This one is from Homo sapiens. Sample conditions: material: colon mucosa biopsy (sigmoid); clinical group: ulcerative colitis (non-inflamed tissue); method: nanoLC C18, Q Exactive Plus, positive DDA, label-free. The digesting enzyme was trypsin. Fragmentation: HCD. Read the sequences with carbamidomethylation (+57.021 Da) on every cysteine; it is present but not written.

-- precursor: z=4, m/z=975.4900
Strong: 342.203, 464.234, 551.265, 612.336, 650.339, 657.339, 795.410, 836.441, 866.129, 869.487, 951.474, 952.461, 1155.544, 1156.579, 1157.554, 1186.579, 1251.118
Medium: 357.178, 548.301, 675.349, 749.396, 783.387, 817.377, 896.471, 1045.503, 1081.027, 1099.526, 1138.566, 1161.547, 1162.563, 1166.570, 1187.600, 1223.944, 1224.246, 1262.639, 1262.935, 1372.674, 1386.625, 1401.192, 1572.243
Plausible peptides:
1. IDLAGSSLSGILDKDLSDRSNDIDLEGFDSVVSSTEK at M+1 (confidence 80%)
2. IDLAGSSLSGILDKDLSDRSN[+0.9840]DIDLEGFDSVVSSTEK (confidence 10%)
Protein match: SH3 domain-containing kinase-binding protein 1 (SH3KBP1, Q96B97)
Protein's organism: Homo sapiens
Peaks accounted for (top candidate): 342.203 (b3); 357.178 (int(DLAG)); 464.234 (y4); 551.265 (y5); 650.339 (y6); 749.396 (y7); 836.441 (y8); 951.474 (y9); 1155.544 (y11); 1162.563 (y33+++); 1223.944 (y35+++); 1251.118 (b24++)